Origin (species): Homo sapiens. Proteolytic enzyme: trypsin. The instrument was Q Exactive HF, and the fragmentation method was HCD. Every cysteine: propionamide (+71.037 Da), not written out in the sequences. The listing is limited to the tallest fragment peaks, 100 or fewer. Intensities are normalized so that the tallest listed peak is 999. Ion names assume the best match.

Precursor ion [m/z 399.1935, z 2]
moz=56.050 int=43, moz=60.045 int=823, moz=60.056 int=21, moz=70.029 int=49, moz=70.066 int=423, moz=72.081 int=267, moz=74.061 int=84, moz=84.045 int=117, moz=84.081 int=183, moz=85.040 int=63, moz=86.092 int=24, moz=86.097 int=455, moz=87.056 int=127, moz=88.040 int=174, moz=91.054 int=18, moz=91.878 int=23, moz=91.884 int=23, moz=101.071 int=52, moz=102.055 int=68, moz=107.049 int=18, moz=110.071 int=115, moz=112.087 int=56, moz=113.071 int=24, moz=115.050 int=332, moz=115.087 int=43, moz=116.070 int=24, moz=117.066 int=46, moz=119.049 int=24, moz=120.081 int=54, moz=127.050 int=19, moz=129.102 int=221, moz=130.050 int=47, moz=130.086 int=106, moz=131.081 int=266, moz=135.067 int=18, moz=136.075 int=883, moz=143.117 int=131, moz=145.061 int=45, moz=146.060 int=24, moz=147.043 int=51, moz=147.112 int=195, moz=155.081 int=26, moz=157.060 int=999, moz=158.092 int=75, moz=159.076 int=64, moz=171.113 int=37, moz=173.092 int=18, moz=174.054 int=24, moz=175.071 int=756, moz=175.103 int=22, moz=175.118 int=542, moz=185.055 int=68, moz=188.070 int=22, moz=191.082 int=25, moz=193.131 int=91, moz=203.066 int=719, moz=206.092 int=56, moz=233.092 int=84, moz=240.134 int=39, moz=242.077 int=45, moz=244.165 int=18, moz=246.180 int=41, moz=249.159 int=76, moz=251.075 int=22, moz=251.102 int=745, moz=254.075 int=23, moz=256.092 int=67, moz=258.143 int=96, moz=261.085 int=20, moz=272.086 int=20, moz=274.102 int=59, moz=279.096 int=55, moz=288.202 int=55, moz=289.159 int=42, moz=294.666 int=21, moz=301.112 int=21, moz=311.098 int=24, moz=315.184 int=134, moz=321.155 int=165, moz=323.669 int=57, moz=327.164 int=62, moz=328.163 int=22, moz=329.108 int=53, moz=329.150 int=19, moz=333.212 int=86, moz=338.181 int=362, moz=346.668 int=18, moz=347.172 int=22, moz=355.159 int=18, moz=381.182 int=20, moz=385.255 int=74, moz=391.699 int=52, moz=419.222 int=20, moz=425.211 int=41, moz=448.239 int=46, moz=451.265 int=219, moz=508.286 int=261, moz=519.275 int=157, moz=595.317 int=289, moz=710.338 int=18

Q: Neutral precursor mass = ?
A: It comes to 796.372 Da, via (m/z − 1.00728) × 2.

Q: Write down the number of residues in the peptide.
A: Residues: 7.

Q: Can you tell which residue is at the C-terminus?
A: Residue: arginine (R).

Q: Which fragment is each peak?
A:
  60.045 a_1
  86.097 Imm-L/I
  88.040 Imm-D
  112.087 Imm-R-NH3
  117.066 int. SG-CO
  127.050 int. SG-H2O
  136.075 Imm-Y
  143.117 int. GL-CO
  145.061 int. SG
  158.092 y_1-NH3
  171.113 int. GL
  175.071 a_2
  175.118 y_1
  185.055 b_2-H2O
  203.066 b_2
  240.134 int. SGL-H2O
  258.143 int. SGL
  272.086 b_3-H2O
  289.159 y_5-H2O 2+
  321.155 y_2-NH3
  329.108 b_4-H2O
  338.181 y_2
  346.668 y_6-H2O 2+
  451.265 y_3
  508.286 y_4
  595.317 y_5
  710.338 y_6

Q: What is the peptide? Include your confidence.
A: SDSGLYR [almost certain]

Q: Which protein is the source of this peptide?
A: Neurocan core protein (NCAN, O14594), residues 133 to 139 (not unique: other genes encoding it, 1).

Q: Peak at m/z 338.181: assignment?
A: At m/z 338.181: y_2, corresponding to the last 2 residues (YR), charge 1+.

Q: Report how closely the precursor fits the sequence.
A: The calculated m/z equals 399.1930; accordingly, the error equals +1.1 ppm.

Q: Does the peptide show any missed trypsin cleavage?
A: There are none.